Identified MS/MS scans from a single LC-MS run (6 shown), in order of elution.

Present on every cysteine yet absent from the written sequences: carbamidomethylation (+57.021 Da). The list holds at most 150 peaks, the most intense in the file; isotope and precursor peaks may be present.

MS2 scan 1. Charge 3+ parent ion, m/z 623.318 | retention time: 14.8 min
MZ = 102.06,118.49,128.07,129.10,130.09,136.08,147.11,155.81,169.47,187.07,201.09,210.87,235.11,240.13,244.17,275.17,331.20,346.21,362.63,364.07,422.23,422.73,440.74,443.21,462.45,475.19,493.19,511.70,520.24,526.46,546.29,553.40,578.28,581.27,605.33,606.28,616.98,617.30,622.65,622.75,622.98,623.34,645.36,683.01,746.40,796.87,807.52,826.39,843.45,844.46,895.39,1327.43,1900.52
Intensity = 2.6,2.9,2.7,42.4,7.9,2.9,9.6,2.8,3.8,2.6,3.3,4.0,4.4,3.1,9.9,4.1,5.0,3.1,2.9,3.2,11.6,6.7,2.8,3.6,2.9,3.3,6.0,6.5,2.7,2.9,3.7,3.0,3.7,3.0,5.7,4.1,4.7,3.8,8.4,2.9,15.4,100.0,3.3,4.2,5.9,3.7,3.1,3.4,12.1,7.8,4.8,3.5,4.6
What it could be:
  KSSM(ox)GAESTKPTVAEAQK via the M+2 peak [highly likely, 90%]
Intensity explained: 40%
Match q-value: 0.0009
Protein: FAD-binding PCMH-type domain-containing protein (MARPO_0013s0153, A0A2R6XIP6)
Neutral mass: 1866.932 Da (M+2 peak)
Peak annotations: y1 +K at 147.11; y2 +Q at 275.17; y3 +A at 346.21; y5 +AE at 546.29; y6 +V at 645.36; y7 +T at 746.40; y8 +P at 843.45; y8++ at 422.23; b9 at 895.39; y1-H2O at 129.10; y1-NH3 at 130.09; precursor-NH3+++ at 616.98; precursor+++ at 622.65; Imm-E at 102.06; y8++ 13C at 422.73; precursor+++ 13C at 622.98; y8 13C at 844.46

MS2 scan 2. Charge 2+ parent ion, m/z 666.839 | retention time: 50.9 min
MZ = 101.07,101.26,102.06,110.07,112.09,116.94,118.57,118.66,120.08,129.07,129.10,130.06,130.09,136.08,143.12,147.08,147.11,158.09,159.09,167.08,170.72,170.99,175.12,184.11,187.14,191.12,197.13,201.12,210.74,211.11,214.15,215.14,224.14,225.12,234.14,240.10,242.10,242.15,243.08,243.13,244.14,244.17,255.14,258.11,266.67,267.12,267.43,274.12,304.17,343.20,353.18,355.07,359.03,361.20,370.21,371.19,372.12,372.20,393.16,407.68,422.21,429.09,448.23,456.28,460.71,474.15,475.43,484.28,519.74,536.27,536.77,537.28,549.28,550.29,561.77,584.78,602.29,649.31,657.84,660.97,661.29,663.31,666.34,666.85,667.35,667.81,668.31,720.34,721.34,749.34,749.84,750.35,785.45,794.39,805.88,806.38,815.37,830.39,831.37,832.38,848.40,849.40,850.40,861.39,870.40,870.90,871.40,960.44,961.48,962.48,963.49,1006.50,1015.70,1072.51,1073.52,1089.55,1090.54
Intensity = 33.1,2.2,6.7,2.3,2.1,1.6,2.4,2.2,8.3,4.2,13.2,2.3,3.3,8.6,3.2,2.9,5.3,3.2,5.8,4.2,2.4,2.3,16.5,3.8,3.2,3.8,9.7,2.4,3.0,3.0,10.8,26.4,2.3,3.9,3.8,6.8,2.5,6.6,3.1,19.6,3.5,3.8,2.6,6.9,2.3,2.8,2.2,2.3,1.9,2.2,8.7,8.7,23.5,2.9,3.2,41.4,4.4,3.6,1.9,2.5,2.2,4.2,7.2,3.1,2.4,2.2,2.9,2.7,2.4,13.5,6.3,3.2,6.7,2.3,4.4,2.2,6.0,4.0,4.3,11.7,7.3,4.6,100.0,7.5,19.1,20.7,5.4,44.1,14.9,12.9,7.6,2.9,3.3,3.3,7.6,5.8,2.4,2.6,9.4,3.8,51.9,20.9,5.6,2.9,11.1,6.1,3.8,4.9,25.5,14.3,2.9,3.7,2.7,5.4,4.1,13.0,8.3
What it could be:
  LEQIQGNTSWR via the M+1 peak [almost certain, 99%]
Intensity explained: 50%
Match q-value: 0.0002
Neutral mass: 1331.663 Da (M+1 peak)
Peak annotations: y1 +R at 175.12; y2 +W at 361.20; y3 +S at 448.23; y4 +T at 549.28; y5 +N at 663.31; y6 +G at 720.34; y7 +Q at 848.40; y8 +I at 961.48; y9 +Q at 1089.55; b2 +LE at 243.13; b3 +Q at 371.19; b4 +I at 484.28; y1-NH3 at 158.09; y7-H2O at 830.39; y7-NH3 at 831.37; y9-NH3 at 1072.51; y9-H2O++ at 536.27; b2-H2O at 225.12; b3-H2O at 353.18; a2 at 215.14; a3 at 343.20; a4 at 456.28; QI-CO internal at 214.15; EQ-H2O internal at 240.10; QI internal at 242.15; EQ internal at 258.11; SW internal at 274.12; QIQ internal at 370.21; Imm-Q at 101.07; Imm-E at 102.06; Imm-R-NH3 at 112.09; Imm-W at 159.09; b2 13C at 244.14; b3 13C at 372.20; y9-H2O++ 13C at 536.77; y6 13C at 721.34; y7-NH3 13C at 832.38; y7 13C at 849.40; y7 13C2 at 850.40; y8 13C at 962.48; y9-NH3 13C at 1073.52

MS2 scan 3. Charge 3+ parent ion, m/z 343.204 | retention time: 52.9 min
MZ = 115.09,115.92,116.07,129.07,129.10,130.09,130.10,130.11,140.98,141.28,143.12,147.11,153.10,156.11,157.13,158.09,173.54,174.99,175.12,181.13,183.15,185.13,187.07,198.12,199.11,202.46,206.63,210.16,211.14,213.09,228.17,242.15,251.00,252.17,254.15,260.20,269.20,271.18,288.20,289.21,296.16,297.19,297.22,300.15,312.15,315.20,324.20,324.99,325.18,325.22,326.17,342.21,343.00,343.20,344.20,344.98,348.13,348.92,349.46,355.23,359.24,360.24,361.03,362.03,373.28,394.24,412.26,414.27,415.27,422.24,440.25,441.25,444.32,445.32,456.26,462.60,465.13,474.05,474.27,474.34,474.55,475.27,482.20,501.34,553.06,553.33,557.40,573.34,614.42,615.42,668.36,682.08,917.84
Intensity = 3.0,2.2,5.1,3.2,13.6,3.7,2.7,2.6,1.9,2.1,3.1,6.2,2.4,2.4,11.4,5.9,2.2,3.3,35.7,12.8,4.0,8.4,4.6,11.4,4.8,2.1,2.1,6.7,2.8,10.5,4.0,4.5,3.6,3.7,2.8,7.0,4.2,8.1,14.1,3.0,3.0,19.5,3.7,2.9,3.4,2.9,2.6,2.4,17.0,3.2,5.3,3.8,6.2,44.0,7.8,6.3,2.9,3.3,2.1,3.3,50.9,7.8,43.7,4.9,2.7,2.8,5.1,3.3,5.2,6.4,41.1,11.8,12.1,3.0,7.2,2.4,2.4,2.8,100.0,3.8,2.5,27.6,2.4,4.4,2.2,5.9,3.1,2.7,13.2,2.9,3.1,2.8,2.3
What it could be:
  KVDPLDAIR via the M+1 peak [almost certain, 99%]
Intensity explained: 53%
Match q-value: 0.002
Neutral mass: 1026.590 Da (M+1 peak)
Peak annotations: y1 +R at 175.12; y2 +I at 288.20; y3 +A at 359.24; y4 +D at 474.27; b2 +KV at 228.17; b4 +DP at 440.25; b5 +L at 553.33; b6 +D at 668.36; y1-NH3 at 158.09; y2-NH3 at 271.18; y4-H2O at 456.26; b2-H2O at 210.16; b2-NH3 at 211.14; b3-H2O at 325.18; b3-NH3 at 326.17; b4-H2O at 422.24; a3 at 315.20; a4 at 412.26; AI-CO internal at 157.13; AI internal at 185.13; DA internal at 187.07; DP internal at 213.09; LDA internal at 300.15; VDP internal at 312.15; y2 13C at 289.21; y3 13C at 360.24; b4 13C at 441.25; y4 13C at 475.27

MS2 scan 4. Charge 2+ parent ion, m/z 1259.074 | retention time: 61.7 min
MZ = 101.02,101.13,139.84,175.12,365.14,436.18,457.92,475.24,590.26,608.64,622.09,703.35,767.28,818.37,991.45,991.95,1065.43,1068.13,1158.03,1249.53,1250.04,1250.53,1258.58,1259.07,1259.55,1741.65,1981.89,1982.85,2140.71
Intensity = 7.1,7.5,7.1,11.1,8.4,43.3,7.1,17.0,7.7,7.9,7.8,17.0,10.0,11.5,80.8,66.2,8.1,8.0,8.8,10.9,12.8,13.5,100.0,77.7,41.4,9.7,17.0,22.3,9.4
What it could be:
  NSYAVPHNESSDQVAVDIDYHR via the M+1 peak [highly likely, 90%]
Intensity explained: 59%
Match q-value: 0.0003
Protein: Eukaryotic translation initiation factor 3 subunit F (AXG93_3719s1290, A0A176VM70)
Neutral mass: 2516.133 Da (M+1 peak)
Peak annotations: y1 +R at 175.12; y3 +YH at 475.24; y4 +D at 590.26; y5 +I at 703.35; y6 +D at 818.37; y17 at 1981.89; y17++ at 991.45; y20++ +YAV at 1158.03; b3 +NSY at 365.14; b4 +A at 436.18; precursor++ at 1258.58; y17++ 13C at 991.95

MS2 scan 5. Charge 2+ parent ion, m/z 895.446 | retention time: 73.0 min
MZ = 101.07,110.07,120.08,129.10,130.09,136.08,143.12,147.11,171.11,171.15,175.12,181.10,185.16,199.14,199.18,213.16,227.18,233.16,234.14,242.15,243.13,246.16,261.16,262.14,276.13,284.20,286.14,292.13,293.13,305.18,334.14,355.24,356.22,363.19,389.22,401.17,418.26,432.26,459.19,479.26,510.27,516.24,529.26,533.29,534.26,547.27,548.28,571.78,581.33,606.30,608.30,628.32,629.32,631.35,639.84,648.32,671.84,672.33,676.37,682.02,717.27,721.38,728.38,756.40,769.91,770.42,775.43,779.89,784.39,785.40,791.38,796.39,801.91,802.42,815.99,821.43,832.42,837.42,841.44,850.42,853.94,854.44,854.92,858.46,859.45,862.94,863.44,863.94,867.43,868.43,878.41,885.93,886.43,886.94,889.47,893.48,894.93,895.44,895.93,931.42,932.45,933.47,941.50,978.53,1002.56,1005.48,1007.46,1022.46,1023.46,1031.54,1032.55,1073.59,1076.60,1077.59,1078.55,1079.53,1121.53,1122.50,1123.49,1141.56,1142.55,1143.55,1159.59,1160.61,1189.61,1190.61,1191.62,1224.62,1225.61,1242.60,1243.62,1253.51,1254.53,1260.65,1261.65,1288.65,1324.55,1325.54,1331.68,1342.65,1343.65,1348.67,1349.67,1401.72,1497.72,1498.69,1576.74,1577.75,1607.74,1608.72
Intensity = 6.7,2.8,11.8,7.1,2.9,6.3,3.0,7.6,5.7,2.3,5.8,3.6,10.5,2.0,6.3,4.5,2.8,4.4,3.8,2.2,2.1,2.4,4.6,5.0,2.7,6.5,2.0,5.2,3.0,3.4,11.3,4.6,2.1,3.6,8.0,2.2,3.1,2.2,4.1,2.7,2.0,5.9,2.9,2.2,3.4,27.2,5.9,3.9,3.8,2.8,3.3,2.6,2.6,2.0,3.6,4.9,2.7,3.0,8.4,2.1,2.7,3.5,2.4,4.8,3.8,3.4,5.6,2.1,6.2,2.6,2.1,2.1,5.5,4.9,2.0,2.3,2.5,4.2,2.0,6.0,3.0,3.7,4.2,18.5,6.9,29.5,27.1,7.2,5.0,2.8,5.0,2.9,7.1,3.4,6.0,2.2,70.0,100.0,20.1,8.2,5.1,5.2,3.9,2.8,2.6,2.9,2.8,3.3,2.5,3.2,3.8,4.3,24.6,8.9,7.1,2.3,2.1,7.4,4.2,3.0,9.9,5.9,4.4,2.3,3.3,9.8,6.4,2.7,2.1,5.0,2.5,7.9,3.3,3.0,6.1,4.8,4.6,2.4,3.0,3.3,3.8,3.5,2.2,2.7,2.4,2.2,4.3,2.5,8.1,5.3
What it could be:
  ADFISLHM(ox)PLTPSTDK via the M+1 peak [almost certain, 99%]
Intensity explained: 32%
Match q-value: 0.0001
Protein: D-3-phosphoglycerate dehydrogenase (AXG93_1333s1150, A0A176WQX5)
Neutral mass: 1788.877 Da (M+1 peak)
Peak annotations: y1 +K at 147.11; y2 +D at 262.14; y3 +T at 363.19; y5 +PS at 547.27; y6 +T at 648.32; y8 +PL at 858.46; y9 +M(ox) at 1005.48; y10 +H at 1142.55; y10++ at 571.78; y11++ +L at 628.32; y12 +S at 1342.65; y12++ at 671.84; y13++ +I at 728.38; y14++ +F at 801.91; b3 +ADF at 334.14; b5 +IS at 534.26; b7 +LH at 784.39; b8 +M(ox) at 931.42; b10 +PL at 1141.56; b11 +T at 1242.60; y1-H2O at 129.10; y1-NH3 at 130.09; y5-H2O at 529.26; y8-NH3 at 841.44; y10-CH4SO at 1078.55; y12-CH4SO++ at 639.84; y14-CH4SO++ at 769.91; y15-H2O++ at 850.42; b5-H2O at 516.24; b8-CH4SO at 867.43; b11-H2O at 1224.62; a7 at 756.40; precursor-CH4SO++ at 862.94; precursor-H2O++ at 885.93; precursor-NH3++ at 886.43; TPS internal at 286.14; PSTD internal at 401.17; Imm-H at 110.07; Imm-F at 120.08; b7 13C at 785.40; precursor-CH4SO++ 13C at 863.44; b8-CH4SO 13C at 868.43; precursor-NH3++ 13C at 886.94; y10 13C at 1143.55; y12 13C at 1343.65

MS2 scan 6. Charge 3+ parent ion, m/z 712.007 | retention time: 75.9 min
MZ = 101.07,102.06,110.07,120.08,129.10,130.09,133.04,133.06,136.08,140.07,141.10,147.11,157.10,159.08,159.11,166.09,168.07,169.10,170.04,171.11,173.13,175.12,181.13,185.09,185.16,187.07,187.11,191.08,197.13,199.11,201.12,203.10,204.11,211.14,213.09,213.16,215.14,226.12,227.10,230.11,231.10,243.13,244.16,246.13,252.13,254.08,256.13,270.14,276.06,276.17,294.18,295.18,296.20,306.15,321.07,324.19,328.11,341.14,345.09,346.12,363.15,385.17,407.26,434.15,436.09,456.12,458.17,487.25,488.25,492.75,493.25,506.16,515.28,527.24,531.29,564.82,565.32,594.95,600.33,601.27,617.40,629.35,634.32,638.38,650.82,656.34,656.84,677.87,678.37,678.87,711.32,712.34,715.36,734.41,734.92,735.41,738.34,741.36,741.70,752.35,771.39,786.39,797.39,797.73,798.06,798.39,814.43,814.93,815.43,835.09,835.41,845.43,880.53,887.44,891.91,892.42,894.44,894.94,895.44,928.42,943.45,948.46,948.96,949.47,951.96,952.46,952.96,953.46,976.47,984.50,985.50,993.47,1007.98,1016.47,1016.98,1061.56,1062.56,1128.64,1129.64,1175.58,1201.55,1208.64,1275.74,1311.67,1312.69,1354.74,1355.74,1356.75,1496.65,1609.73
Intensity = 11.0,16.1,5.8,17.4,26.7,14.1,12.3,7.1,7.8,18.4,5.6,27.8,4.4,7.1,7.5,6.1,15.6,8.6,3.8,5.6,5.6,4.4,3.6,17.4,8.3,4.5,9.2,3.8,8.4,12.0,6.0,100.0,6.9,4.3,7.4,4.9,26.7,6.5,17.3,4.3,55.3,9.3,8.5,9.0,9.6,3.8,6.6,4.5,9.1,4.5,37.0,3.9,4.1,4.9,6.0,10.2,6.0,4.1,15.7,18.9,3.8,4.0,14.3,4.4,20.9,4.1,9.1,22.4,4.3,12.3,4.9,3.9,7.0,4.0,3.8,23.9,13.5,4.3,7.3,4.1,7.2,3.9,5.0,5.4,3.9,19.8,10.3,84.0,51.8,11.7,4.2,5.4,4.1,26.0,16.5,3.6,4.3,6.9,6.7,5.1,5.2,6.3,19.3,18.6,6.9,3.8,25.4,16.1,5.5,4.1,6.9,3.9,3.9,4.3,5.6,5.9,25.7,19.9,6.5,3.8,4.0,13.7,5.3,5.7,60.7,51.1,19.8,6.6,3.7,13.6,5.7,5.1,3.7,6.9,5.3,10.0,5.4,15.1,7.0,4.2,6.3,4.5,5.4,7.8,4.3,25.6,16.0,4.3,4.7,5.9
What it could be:
  TEDCCLPEPEREPILFK via the M+1 peak [almost certain, 99%]
Intensity explained: 59%
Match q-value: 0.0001
Neutral mass: 2132.999 Da (M+1 peak)
Peak annotations: y1 +K at 147.11; y2 +F at 294.18; y3 +L at 407.26; y5 +PI at 617.40; y9 at 1128.64; y9++ at 564.82; y10++ +E at 629.35; y11 +P at 1354.74; y11++ at 677.87; y12++ +L at 734.41; y13++ +C at 814.43; y14++ +C at 894.44; y15++ +D at 951.96; y16++ +E at 1016.47; b2 +TE at 231.10; b3 +D at 346.12; b4 +C at 506.16; y1-H2O at 129.10; y1-NH3 at 130.09; y2-H2O at 276.17; y15-NH3++ at 943.45; b2-H2O at 213.09; b3-H2O at 328.11; a2 at 203.10; PE-CO internal at 199.11; LP internal at 211.14; PE internal at 227.10; DC internal at 276.06; CC internal at 321.07; CCL internal at 434.15; DCC internal at 436.09; PEPERE internal at 738.34; Imm-E at 102.06; Imm-F at 120.08; Imm-C(cam) at 133.04; a2 13C at 204.11; y2 13C at 295.18; y9++ 13C at 565.32; y11++ 13C at 678.37; y11++ 13C2 at 678.87; y12++ 13C at 734.92; y13++ 13C at 814.93; y13++ 13C2 at 815.43; y14++ 13C at 894.94; y14++ 13C2 at 895.44; y15++ 13C at 952.46; y15++ 13C2 at 952.96; y15++ 13C3 at 953.46; y16++ 13C at 1016.98; y9 13C at 1129.64; y11 13C at 1355.74; y11 13C2 at 1356.75

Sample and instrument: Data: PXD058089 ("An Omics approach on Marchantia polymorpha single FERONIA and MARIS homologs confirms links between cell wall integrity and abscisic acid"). This sample is of Marchantia polymorpha origin. Protein cleavage by trypsin. Instrument used: Q Exactive Plus. Fragmentation used: HCD.